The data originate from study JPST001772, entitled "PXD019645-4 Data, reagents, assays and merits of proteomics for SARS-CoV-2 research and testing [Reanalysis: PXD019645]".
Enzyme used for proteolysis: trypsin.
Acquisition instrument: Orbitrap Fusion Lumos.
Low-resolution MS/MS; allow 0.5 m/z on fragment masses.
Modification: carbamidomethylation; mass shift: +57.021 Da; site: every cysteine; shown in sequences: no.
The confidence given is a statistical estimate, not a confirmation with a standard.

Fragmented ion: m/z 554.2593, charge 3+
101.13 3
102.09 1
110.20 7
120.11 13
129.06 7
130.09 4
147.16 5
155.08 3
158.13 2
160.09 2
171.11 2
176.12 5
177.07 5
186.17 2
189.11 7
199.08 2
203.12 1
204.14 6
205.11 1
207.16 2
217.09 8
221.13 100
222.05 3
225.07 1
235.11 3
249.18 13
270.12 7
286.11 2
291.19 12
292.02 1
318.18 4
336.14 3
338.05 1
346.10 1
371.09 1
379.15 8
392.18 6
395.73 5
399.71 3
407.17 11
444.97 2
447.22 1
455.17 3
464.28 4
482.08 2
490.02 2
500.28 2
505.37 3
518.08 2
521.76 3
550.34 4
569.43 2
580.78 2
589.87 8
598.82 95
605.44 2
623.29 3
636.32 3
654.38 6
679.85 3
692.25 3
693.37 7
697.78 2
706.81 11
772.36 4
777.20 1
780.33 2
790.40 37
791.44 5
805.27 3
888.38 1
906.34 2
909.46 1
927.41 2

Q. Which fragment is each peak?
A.
  221.13 a2
  598.82 y12 2+
  790.40 y8
  120.11 imm(F)
  249.18 b2
  291.19 y3
  706.81 y14 2+
  693.37 y7
  110.20 imm(H)
  392.18 y4
  204.14 y2
  147.16 y1
  791.44 y8 isotope
  395.73 y8 2+
  550.34 y11 2+
  318.18 b3-H2O
  464.28 y9 2+
  336.14 b3
  636.32 y6
  505.37 y5
  521.76 y10 2+
  927.41 y9
  186.17 y2-H2O

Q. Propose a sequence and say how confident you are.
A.
  TFSEPGDHPGMLTSGK | very high, 99%

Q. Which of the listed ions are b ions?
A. b2 and b3.

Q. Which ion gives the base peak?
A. The ion at m/z 221.13 is a2, corresponding to the first 2 residues (TF), charge 1+, minus CO.

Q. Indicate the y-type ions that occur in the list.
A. y1, y2, y3, y4, y5, y6, y7, y8, y9, y10, y11, y12 and y14.